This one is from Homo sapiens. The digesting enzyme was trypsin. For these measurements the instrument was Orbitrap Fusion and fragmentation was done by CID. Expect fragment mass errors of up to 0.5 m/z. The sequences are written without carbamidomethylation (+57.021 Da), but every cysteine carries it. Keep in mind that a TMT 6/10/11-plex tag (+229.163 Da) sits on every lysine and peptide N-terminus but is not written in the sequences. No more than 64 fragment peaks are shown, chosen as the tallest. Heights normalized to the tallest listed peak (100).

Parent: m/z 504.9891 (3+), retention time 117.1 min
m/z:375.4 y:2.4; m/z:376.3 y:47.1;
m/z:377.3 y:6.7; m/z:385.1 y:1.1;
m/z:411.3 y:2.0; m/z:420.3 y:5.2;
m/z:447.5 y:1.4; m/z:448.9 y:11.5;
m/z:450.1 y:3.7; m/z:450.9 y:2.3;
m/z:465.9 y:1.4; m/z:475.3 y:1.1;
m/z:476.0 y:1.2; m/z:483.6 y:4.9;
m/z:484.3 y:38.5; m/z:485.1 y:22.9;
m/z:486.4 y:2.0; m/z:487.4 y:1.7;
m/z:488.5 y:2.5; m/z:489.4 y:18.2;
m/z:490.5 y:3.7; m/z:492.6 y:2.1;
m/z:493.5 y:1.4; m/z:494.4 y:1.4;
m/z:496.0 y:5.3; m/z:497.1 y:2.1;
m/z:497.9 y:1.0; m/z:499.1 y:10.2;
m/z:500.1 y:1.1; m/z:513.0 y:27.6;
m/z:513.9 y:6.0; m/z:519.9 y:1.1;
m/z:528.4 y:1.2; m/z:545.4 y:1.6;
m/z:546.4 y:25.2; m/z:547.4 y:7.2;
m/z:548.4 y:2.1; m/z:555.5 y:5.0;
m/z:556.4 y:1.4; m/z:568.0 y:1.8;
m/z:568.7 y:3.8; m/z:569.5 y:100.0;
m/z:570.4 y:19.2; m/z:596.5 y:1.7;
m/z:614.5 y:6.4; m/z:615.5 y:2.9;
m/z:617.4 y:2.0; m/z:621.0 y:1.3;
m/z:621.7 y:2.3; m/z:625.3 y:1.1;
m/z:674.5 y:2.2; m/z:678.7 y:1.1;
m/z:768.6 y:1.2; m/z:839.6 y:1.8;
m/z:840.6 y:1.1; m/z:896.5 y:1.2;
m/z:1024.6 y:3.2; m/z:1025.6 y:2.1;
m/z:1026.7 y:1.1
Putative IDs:
#1 GLTLPGAGAGIK, 0.99
Formula: C63[13C]8H123N15[15N]2O18
Precursor mass error: +0.9 ppm
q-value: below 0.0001
Protein: Sodium- and chloride-dependent taurine transporter (SLC6A6, P31641)
Precursor neutral mass: 1511.945 Da
Fragment annotation: 376.3: y1, 377.3: y1 iso1, 420.3: b7^2, 448.9: b8^2, 484.3: b9^2, 489.4: y2, 490.5: y2 iso1, 499.1: precursor-18^3, 513.0: b10^2, 546.4: y3, 547.4: y3 iso1, 569.5: b11^2, 614.5: b4, 615.5: b4 iso1, 674.5: y5, 1024.6: b10, 1025.6: b10 iso1